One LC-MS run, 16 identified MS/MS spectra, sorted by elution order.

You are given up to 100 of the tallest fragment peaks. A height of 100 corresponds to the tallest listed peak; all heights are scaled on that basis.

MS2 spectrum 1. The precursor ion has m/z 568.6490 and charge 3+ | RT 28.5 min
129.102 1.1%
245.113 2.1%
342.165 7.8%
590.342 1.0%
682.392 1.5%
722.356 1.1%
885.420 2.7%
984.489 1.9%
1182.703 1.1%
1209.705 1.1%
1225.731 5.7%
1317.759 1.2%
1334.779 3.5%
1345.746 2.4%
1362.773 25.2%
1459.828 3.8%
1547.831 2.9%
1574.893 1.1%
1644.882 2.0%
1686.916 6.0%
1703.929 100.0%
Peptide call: RPPKIQVYSRHPPE (99%)
Theoretical neutral mass: 1702.9267 Da; Mass error: -0.9 ppm; Share of listed intensity explained: 88%
Labelled peaks:
245.113,y2
342.165,y3
722.356,y6
885.420,y7
984.489,y8
1547.831,y13
1362.773,b11
1459.828,b12
1345.746,b11-NH3
1334.779,a11
1703.929,prec

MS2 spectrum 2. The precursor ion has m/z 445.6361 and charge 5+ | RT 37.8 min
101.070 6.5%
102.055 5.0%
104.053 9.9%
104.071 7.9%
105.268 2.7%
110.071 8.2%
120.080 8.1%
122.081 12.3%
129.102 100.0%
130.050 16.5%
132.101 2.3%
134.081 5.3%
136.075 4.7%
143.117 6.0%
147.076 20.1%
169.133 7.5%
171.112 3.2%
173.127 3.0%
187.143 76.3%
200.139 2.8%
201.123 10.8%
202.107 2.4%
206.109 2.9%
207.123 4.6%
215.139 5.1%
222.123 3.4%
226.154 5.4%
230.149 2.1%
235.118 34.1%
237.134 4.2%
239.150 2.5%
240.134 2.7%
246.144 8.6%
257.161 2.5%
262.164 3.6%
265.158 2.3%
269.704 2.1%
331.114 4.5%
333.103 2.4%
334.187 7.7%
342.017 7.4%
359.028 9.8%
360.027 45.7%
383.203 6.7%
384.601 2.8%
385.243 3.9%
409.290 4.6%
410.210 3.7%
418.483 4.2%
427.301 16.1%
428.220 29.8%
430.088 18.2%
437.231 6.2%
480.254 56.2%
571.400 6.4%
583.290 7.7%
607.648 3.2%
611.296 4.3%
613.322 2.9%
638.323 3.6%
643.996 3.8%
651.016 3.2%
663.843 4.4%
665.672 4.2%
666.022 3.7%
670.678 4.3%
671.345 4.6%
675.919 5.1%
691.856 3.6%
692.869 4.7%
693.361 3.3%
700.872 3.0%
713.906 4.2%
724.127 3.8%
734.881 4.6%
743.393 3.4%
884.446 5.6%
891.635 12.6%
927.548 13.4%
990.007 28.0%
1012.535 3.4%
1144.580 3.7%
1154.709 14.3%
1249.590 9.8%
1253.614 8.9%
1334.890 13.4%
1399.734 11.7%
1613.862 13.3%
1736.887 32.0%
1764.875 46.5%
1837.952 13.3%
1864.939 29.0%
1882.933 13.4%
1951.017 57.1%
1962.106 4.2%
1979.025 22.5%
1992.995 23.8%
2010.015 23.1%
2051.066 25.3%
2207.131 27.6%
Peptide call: TIKQMKMYRGFTKMPHVQ (90%)
Theoretical neutral mass: 2223.1479 Da; Mass error: -1.7 ppm; Share of listed intensity explained: 36%
Labelled peaks:
147.076,y1
246.144,y2
383.203,y3
480.254,y4
611.296,y5
2010.015,y16
670.678,y16 3+
215.139,b2
692.869,b11 2+
743.393,b12 2+
1613.862,b13
1979.025,b16
990.007,b16 2+
693.361,b17 3+
130.050,y1-NH3
1992.995,y16-NH3
734.881,b12-NH3 2+
187.143,a2
1951.017,a16
334.187,PHV internal
101.070,imm(Q)
104.053,imm(M)
110.071,imm(H)
120.080,imm(F)
136.075,imm(Y)

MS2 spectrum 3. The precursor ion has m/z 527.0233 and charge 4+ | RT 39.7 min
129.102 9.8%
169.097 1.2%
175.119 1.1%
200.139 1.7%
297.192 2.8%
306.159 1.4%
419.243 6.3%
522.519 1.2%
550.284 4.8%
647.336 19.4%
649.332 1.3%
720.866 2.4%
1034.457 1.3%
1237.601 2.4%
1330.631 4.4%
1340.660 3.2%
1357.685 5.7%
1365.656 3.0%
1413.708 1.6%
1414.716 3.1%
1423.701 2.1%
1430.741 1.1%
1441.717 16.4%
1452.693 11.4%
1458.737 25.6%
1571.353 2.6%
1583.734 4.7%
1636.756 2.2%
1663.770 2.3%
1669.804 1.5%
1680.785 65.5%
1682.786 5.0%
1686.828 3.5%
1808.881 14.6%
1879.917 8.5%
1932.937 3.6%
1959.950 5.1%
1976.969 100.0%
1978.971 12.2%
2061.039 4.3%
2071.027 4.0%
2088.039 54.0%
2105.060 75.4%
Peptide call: KPAKPMSQMRMATPMLMR (99%)
Theoretical neutral mass: 2104.0600 Da; Mass error: +1.9 ppm; Share of listed intensity explained: 78%
Labelled peaks:
175.119,y1
306.159,y2
419.243,y3
550.284,y4
647.336,y5
1237.601,y10
1365.656,y11
1452.693,y12
1583.734,y13
1680.785,y14
1808.881,y15
1879.917,y16
1976.969,y17
297.192,b3
1357.685,b12
1458.737,b13
1686.828,b15
1663.770,y14-NH3
1959.950,y17-NH3
1340.660,b12-NH3
1441.717,b13-NH3
720.866,b13-H2O 2+
1669.804,b15-NH3
1430.741,a13
522.519,prec-H2O 4+
2105.060,prec
169.097,PA internal
200.139,AK internal

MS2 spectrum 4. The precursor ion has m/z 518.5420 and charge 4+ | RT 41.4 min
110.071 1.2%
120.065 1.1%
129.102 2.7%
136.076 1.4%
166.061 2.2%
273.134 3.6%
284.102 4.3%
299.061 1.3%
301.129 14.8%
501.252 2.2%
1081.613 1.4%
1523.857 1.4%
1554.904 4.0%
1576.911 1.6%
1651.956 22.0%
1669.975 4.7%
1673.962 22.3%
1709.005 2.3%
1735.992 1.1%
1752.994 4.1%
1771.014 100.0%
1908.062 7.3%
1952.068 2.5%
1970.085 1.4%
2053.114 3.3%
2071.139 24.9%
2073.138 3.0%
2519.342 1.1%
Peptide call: YHPPIFRPMKRITWKT (90%)
Theoretical neutral mass: 2070.1349 Da; Mass error: +1.9 ppm; Share of listed intensity explained: 76%; From protein: NIF3-like protein 1 (NIF3L1, Q05B89); Protein's organism: Bos taurus
Labelled peaks:
120.065,y1
1576.911,y12
1673.962,y13
1771.014,y14
1908.062,y15
301.129,b2
1952.068,b15
1752.994,y14-H2O
273.134,a2
2071.139,prec
110.071,imm(H)
136.076,imm(Y)

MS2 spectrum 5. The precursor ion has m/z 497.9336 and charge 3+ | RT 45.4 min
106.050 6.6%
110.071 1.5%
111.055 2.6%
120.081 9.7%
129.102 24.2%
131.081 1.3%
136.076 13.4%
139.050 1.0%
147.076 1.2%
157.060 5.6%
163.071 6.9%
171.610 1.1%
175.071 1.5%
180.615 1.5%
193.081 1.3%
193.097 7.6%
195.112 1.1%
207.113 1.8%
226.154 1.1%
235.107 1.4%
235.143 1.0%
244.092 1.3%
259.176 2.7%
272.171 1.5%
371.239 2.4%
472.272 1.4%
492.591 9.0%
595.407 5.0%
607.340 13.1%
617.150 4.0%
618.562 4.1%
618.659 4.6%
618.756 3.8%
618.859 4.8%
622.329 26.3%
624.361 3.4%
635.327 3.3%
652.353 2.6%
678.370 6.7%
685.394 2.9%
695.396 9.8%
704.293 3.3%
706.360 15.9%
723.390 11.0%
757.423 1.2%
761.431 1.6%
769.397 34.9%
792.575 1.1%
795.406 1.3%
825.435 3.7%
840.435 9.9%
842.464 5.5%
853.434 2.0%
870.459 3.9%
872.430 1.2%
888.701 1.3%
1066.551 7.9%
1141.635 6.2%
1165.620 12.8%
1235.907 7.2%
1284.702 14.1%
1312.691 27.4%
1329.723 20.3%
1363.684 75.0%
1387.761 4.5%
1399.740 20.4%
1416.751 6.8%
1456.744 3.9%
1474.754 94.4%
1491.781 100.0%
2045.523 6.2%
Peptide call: KGRFYAFGRVFSG (99%)
Theoretical neutral mass: 1490.7783 Da; Mass error: +0.5 ppm; Share of listed intensity explained: 58%; From protein: Elongation factor 2 (EEF2, Q3SYU2); Protein's organism: Bos taurus
Labelled peaks:
163.071,y2
622.329,y6
769.397,y7
840.435,y8
1363.684,y12
652.353,b5
723.390,b6
870.459,b7
1329.723,b11
1416.751,b12
635.327,b5-NH3
706.360,b6-NH3
853.434,b7-NH3
1066.551,b9-NH3
1165.620,b10-NH3
1312.691,b11-NH3
624.361,a5
695.396,a6
842.464,a7
1491.781,prec
207.113,YA-CO internal
235.107,YA internal
120.081,imm(F)
136.076,imm(Y)

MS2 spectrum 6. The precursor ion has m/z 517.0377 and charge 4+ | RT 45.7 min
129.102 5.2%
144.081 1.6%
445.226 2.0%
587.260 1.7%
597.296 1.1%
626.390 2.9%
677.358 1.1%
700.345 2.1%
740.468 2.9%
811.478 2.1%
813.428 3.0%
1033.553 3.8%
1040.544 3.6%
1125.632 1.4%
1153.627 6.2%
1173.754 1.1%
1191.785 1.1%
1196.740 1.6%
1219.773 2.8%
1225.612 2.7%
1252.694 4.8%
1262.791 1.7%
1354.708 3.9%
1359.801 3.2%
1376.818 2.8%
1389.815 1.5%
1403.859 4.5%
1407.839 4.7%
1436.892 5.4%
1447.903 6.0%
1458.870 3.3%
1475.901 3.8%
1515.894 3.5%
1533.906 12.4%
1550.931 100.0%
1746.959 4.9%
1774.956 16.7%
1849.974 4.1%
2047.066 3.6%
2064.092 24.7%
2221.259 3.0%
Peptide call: SKGTGRIPDQLVILDMKHG (90%)
Theoretical neutral mass: 2064.1150 Da; Mass error: +3.2 ppm; Share of listed intensity explained: 16%; From protein: Transmembrane emp24 domain-containing protein 10 (TMED10, Q5E971); Protein's organism: Bos taurus
Labelled peaks:
587.260,y5
700.345,y6
813.428,y7
1849.974,y17
1040.544,b10
1153.627,b11
1252.694,b12
1774.956,y16-H2O
1125.632,a11
Likely interfering peptide: NGKLRLEPLKLNVG/3 at m/z 517.65, with y7 740.468, b7 811.478, b11 1262.791, y13 1436.892, b13 1475.901

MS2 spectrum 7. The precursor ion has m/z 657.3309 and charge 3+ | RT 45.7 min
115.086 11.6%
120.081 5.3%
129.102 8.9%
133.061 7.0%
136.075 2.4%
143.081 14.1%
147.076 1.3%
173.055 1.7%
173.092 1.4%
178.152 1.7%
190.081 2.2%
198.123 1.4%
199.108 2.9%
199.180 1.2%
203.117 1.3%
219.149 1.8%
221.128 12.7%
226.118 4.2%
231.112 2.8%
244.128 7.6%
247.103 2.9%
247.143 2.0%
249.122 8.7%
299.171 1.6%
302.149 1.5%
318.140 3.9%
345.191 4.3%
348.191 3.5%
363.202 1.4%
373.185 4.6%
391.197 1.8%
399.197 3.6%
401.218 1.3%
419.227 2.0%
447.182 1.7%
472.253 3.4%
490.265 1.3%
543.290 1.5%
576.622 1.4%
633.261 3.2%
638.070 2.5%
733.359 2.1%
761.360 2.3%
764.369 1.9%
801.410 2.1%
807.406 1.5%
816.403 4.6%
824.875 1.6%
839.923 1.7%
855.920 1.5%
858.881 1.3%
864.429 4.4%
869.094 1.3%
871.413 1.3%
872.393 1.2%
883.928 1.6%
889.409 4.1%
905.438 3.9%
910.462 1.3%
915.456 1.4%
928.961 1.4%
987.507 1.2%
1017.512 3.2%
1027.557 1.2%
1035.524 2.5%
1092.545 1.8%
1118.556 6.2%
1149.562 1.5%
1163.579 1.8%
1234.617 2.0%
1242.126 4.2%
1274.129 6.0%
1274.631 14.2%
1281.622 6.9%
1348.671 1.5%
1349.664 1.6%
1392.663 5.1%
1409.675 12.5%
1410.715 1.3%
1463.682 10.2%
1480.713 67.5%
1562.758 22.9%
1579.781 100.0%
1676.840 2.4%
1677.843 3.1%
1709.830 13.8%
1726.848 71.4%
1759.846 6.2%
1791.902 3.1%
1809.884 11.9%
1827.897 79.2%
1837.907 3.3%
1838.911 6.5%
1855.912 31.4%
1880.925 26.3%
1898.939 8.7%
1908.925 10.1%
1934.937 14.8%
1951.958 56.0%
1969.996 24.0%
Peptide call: AATFVAQYTKQKWEAGGN (99%)
Theoretical neutral mass: 1968.9694 Da; Mass error: +0.8 ppm; Share of listed intensity explained: 69%; From protein: Uncharacterized protein (LOC512672, F1MGC3); Protein's organism: Bos taurus
Labelled peaks:
133.061,y1
190.081,y2
247.103,y3
318.140,y4
447.182,y5
633.261,y6
761.360,y7
889.409,y8
1017.512,y9
1118.556,y10
1281.622,y11
1409.675,y12
1480.713,y13
1579.781,y14
1726.848,y15
1827.897,y16
1898.939,y17
143.081,b2
244.128,b3
391.197,b4
490.265,b5
1837.907,b17
173.055,y2-NH3
872.393,y8-NH3
1463.682,y13-NH3
1562.758,y14-NH3
1709.830,y15-NH3
1809.884,y16-H2O
1880.925,y17-H2O
226.118,b3-H2O
373.185,b4-H2O
472.253,b5-H2O
543.290,b6-H2O
910.462,b17-H2O 2+
115.086,a2
363.202,a4
173.092,AT internal
219.149,FV-CO internal
221.128,TF-CO internal
231.112,TF-H2O internal
247.143,FV internal
249.122,TF internal
299.171,VAQ internal
348.191,TFV internal
419.227,ATFV internal
120.081,imm(F)
136.075,imm(Y)
1838.911,b17 iso1

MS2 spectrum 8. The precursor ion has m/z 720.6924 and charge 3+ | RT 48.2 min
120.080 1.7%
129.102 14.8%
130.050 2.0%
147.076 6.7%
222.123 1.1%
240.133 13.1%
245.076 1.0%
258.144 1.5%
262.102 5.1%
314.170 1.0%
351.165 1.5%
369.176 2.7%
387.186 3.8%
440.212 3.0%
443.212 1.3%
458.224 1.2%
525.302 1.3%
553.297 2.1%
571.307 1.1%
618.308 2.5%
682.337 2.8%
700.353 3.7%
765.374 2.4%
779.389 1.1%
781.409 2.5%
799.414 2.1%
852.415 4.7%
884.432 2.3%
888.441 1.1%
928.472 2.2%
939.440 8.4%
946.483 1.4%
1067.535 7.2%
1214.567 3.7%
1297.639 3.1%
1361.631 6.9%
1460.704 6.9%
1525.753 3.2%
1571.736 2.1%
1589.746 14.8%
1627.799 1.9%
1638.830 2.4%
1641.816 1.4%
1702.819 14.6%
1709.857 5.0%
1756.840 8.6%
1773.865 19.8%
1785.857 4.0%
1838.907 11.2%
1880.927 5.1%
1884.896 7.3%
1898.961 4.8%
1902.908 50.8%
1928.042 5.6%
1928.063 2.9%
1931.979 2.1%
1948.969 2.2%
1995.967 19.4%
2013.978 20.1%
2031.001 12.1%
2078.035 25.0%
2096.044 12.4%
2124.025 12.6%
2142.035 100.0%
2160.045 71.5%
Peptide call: EKEAIEVFM[Oxidation]KSSFKDIDQ (99%)
Theoretical neutral mass: 2159.0456 Da; Mass error: +4.5 ppm; Share of listed intensity explained: 67%
Labelled peaks:
147.076,y1
262.102,y2
618.308,y5
765.374,y6
852.415,y7
939.440,y8
1067.535,y9
1214.567,y10
1361.631,y11
1460.704,y12
1589.746,y13
1702.819,y14
1773.865,y15
1902.908,y16
2031.001,y17
258.144,b2
387.186,b3
458.224,b4
571.307,b5
700.353,b6
799.414,b7
946.483,b8
1785.857,b15
1898.961,b16
2013.978,b17
130.050,y1-NH3
245.076,y2-NH3
1297.639,y11-CH4SO
1525.753,y13-CH4SO
1571.736,y13-H2O
1638.830,y14-CH4SO
1756.840,y15-NH3
1838.907,y16-CH4SO
1884.896,y16-H2O
240.133,b2-H2O
369.176,b3-H2O
440.212,b4-H2O
553.297,b5-H2O
682.337,b6-H2O
781.409,b7-H2O
928.472,b8-H2O
884.432,b15-H2O 2+
1880.927,b16-H2O
1995.967,b17-H2O
2160.045,prec
314.170,EAI internal
443.212,EAIE internal
120.080,imm(F)

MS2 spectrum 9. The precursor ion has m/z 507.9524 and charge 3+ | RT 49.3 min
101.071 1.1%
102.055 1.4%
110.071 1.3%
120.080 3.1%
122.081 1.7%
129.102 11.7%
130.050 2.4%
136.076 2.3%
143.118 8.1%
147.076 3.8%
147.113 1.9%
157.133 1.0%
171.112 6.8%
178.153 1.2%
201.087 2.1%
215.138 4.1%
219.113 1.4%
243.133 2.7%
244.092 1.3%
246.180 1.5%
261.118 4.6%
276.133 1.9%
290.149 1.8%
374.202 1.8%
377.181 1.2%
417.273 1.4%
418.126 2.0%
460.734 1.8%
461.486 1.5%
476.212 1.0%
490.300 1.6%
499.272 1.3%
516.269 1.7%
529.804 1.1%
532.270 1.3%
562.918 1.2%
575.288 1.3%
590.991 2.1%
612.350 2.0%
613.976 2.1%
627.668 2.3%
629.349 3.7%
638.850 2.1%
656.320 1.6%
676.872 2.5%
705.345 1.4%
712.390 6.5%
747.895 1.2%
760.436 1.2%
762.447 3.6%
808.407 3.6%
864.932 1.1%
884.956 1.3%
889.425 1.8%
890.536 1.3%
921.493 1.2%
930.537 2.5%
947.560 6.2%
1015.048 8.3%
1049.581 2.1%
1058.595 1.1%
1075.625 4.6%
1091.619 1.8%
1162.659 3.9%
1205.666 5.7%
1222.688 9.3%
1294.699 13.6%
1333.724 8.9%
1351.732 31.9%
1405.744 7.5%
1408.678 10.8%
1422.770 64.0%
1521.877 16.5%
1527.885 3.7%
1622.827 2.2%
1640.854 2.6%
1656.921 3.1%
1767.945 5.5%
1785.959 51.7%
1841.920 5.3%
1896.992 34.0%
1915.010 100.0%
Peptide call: VAEFQGKFKILNQ (99%)
Theoretical neutral mass: 1520.8351 Da; Mass error: +0.2 ppm; Share of listed intensity explained: 34%; From protein: Bone marrow stromal antigen 2 type A-1 (bst-2A1, J7M5G6); Protein's organism: Bos taurus
Labelled peaks:
147.076,y1
261.118,y2
374.202,y3
762.447,y6
890.536,y7
947.560,y8
1075.625,y9
1222.688,y10
1351.732,y11
1422.770,y12
171.112,b2
130.050,y1-NH3
244.092,y2-NH3
930.537,y8-NH3
1058.595,y9-NH3
529.804,y9-NH3 2+
1205.666,y10-NH3
1333.724,y11-H2O
1405.744,y12-NH3
143.118,a2
476.212,AEFQ internal
101.071,imm(Q)
102.055,imm(E)
120.080,imm(F)

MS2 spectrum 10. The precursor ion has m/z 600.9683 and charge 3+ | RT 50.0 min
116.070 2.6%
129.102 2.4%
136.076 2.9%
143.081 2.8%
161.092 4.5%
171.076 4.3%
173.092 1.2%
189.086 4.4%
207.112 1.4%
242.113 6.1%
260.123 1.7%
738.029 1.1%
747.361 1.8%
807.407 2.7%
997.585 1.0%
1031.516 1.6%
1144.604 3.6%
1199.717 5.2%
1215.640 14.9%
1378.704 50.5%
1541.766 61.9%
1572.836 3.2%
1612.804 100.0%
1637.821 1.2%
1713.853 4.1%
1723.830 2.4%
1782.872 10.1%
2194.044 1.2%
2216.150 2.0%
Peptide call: STAYYALMVRGRMQPG (99%)
Theoretical neutral mass: 1799.8811 Da; Mass error: +1.1 ppm; Share of listed intensity explained: 86%; From protein: Fatty acid synthase (FASN, Q71SP7); Protein's organism: Bos taurus
Labelled peaks:
173.092,y2
1031.516,y9
1144.604,y10
1215.640,y11
1378.704,y12
1541.766,y13
1612.804,y14
1713.853,y15
189.086,b2
260.123,b3
171.076,b2-H2O
242.113,b3-H2O
161.092,a2
136.076,imm(Y)

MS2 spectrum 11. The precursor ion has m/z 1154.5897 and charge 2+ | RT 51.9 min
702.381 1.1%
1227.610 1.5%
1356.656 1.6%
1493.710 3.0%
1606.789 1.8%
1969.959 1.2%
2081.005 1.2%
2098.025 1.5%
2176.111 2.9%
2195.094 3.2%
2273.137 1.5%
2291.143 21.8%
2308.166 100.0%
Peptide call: LPQSYLIHEHMVITDRIEN (90%)
Theoretical neutral mass: 2307.1682 Da; Mass error: -1.4 ppm; Share of listed intensity explained: 84%; From protein: Integral membrane protein 2B (ITM2B, Q3T0P7); Protein's organism: Bos taurus
Labelled peaks:
1227.610,y10
1356.656,y11
1493.710,y12
1606.789,y13
1969.959,y16
2098.025,y17
2195.094,y18
702.381,b6
2176.111,b18
2081.005,y17-NH3
2308.166,prec

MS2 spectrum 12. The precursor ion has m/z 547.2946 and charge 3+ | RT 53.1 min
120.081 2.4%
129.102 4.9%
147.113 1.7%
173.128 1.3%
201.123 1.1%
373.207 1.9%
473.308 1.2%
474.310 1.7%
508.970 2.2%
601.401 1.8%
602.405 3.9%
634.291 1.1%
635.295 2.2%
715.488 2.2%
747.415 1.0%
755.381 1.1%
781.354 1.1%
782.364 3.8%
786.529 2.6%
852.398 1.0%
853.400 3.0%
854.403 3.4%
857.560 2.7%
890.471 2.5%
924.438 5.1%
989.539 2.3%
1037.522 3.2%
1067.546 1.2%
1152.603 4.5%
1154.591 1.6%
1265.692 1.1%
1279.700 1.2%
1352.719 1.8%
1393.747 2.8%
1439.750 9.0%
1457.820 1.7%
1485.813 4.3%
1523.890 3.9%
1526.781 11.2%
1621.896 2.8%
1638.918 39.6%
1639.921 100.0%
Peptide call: LSSSIYVFVRDPEK (99%)
Theoretical neutral mass: 1638.8617 Da; Mass error: +0.2 ppm; Share of listed intensity explained: 19%; From protein: Mast/stem cell growth factor receptor Kit (KIT, P43481); Protein's organism: Bos taurus
Labelled peaks:
147.113,y1
373.207,y3
890.471,y7
989.539,y8
1152.603,y9
1265.692,y10
1352.719,y11
1439.750,y12
1526.781,y13
201.123,b2
129.102,y1-H2O
755.381,y13-NH3 2+
173.128,a2
120.081,imm(F)
Likely interfering peptide: DGRFASFAAIKINVK/3 at m/z 546.31, with y4 473.308, y5 601.401, b6 634.291, b8 852.398

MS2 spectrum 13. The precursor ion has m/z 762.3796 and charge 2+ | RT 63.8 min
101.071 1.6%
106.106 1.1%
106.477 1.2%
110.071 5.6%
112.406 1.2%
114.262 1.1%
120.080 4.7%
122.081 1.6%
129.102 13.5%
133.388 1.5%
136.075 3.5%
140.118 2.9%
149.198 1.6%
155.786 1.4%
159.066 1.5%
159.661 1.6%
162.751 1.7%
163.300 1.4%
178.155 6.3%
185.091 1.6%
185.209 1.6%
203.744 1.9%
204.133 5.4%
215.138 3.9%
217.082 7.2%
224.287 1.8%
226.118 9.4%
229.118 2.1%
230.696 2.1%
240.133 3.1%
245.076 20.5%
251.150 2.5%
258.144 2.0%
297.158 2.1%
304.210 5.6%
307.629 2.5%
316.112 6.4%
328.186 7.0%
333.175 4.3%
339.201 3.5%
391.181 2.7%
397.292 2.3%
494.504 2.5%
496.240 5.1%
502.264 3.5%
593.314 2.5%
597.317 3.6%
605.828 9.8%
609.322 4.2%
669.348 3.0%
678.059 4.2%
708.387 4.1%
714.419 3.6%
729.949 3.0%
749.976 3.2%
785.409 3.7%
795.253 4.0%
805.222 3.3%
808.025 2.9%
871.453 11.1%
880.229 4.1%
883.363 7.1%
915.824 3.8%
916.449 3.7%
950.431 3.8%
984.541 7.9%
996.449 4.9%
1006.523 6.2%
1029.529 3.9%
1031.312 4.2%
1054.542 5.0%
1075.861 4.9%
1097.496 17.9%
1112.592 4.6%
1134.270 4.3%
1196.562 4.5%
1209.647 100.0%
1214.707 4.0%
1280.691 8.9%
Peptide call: LDVVTIEEYADEK (90%)
Theoretical neutral mass: 1522.7403 Da; Mass error: +2.9 ppm; Share of listed intensity explained: 15%; From protein: Cholesterol transporter ABCA5 (ABCA5, A0A3Q1LUC2); Protein's organism: Bos taurus
Labelled peaks:
391.181,y3
883.363,y7
996.449,y8
1097.496,y9
1196.562,y10
229.118,b2
328.186,b3
129.102,y1-H2O
258.144,y2-H2O
136.075,imm(Y)

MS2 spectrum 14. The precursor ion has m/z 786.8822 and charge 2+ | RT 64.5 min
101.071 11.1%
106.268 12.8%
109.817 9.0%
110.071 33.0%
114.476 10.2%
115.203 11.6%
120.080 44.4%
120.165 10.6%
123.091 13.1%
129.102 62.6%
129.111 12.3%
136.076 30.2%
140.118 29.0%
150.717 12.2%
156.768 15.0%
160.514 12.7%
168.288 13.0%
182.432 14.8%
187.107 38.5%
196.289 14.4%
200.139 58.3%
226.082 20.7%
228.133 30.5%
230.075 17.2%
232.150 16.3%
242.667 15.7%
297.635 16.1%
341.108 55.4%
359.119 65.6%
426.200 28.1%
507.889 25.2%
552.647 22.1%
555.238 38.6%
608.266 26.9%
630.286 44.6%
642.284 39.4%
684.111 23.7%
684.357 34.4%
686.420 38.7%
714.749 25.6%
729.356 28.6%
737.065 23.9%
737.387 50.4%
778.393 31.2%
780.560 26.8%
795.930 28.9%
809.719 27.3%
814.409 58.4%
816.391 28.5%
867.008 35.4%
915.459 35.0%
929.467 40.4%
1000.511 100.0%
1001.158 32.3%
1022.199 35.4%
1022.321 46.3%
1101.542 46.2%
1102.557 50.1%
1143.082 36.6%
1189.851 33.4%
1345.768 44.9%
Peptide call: ENDLTALSYLHEPA (99%)
Theoretical neutral mass: 1571.7468 Da; Mass error: +2.0 ppm; Share of listed intensity explained: 30%
Labelled peaks:
187.107,y2
729.356,y6
816.391,y7
929.467,y8
1000.511,y9
1101.542,y10
359.119,b3
226.082,b2-H2O
341.108,b3-H2O
555.238,b5-H2O
1102.557,b10-H2O
110.071,imm(H)
136.076,imm(Y)

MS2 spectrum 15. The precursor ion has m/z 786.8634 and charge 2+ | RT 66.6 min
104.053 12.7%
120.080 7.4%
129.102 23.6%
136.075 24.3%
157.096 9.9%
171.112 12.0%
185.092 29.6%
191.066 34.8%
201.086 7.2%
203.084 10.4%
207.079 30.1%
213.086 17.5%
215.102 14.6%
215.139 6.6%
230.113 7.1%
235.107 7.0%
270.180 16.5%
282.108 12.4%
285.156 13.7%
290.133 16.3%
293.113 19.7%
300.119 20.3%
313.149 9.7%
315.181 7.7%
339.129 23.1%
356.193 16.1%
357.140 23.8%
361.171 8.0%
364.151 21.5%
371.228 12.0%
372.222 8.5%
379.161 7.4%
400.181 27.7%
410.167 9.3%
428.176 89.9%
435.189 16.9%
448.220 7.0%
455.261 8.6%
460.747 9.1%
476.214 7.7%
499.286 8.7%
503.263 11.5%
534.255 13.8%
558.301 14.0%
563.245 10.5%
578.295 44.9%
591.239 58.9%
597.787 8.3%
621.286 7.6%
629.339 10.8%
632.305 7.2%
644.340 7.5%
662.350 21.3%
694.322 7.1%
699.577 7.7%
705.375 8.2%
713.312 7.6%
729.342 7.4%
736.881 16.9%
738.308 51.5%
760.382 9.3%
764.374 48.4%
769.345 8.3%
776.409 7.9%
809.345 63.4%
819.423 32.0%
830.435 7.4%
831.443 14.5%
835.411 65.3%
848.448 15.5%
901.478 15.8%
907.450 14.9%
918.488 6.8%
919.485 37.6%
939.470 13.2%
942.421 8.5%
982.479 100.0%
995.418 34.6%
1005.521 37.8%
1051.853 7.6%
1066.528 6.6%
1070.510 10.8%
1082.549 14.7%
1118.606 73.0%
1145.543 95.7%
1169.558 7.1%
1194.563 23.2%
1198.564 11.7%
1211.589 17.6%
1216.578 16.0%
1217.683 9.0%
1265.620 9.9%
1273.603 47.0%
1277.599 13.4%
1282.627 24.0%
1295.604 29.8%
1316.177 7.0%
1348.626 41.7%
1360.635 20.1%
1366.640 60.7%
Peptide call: DPSGAYFAWKATAMG (99%)
Theoretical neutral mass: 1571.7079 Da; Mass error: +2.8 ppm; Share of listed intensity explained: 59%
Labelled peaks:
207.079,y2
379.161,y4
578.295,y6
764.374,y7
835.411,y8
982.479,y9
1145.543,y10
1216.578,y11
1273.603,y12
1360.635,y13
729.342,y14 2+
213.086,b2
300.119,b3
357.140,b4
428.176,b5
591.239,b6
738.308,b7
809.345,b8
995.418,b9
1194.563,b11
597.787,b11 2+
1295.604,b12
1366.640,b13
1198.564,y11-H2O
282.108,b3-H2O
339.129,b4-H2O
410.167,b5-H2O
1277.599,b12-H2O
1348.626,b13-H2O
185.092,a2
400.181,a5
563.245,a6
203.084,AM internal
235.107,AY internal
313.149,PSGA internal
315.181,WK internal
372.222,KATA internal
476.214,PSGAY internal
104.053,imm(M)
120.080,imm(F)
136.075,imm(Y)
Likely interfering peptide: GVITQYSVAYEAVDG/2 at m/z 786.38, with b2 157.096, y2 191.066, b3 270.180, y3 290.133, y4 361.171, b4 371.228, b5 499.286, b6 662.350, b8 848.448, b9 919.485, b10 1082.549, b11 1211.589, b12 1282.627

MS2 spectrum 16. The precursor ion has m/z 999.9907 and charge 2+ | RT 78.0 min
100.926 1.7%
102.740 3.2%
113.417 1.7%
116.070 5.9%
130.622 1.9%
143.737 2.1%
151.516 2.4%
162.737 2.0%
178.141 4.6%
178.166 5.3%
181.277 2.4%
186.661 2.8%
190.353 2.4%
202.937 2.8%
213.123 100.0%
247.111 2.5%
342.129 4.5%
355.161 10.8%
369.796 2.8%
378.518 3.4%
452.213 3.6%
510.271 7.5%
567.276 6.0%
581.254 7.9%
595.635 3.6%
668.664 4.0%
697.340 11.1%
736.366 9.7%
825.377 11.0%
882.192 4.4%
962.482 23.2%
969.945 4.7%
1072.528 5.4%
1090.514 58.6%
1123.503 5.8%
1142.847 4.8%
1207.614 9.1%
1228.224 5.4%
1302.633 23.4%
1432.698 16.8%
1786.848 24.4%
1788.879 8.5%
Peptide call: LPDELEPPAPFPEPGAEPP (90%)
Theoretical neutral mass: 1997.9622 Da; Mass error: +2.3 ppm; Share of listed intensity explained: 72%; From protein: Hermansky-Pudlak syndrome 6 protein homolog (HPS6, A2VDT8); Protein's organism: Bos taurus
Labelled peaks:
116.070,y1
213.123,y2
567.276,y6
1302.633,y13
697.340,b6
962.482,b9
1432.698,b13
1786.848,b17
452.213,y5-H2O
1090.514,y11-H2O
342.129,PDE internal
355.161,EPGA internal
510.271,PPAPF internal
581.254,PEPGAE internal

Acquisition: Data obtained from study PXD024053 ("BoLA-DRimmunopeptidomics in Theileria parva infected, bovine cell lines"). Species: Bos taurus. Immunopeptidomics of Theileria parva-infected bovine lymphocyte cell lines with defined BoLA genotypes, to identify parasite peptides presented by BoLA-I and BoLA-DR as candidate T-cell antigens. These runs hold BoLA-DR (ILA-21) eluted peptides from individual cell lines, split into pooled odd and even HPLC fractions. Keep in mind that nobody digested this sample with a protease before measuring it.